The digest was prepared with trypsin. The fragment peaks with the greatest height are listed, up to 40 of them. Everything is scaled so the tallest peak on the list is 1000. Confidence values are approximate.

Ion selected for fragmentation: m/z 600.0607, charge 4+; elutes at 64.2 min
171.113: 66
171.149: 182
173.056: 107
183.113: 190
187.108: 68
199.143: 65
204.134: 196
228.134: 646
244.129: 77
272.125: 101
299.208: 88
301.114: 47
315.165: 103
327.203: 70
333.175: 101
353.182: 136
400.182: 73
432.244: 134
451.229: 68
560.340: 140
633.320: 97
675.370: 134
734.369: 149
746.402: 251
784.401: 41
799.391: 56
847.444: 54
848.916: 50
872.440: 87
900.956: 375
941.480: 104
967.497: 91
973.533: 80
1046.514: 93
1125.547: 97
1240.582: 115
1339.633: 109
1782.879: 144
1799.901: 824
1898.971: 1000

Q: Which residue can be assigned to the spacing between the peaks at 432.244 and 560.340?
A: The residue mass of lysine (K) is 128.095, which matches the gap of 128.096.

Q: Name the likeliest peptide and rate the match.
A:
1. GDVGAVVGTIRYYGGWADKVEGK (0.99)

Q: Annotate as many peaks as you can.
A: internal AV (171.11) | internal VV-CO (171.15) | b(2) (173.06) | y(2)-NH3 (187.11) | internal VV (199.14) | y(2) (204.13) | internal VGA (228.13) | a(3) (244.13) | b(3) (272.13) | y(3)-H2O (315.17) | internal VGAV (327.20) | y(3) (333.18) | b(5) (400.18) | y(4) (432.24) | y(5) (560.34) | y(6) (675.37) | y(7) (746.40) | y(17)-NH3++ (941.48) | y(10) (1046.51) | y(16)-NH3 (1782.88) | y(16) (1799.90) | y(17) (1898.97)

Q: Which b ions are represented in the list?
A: b2, b3 and b5.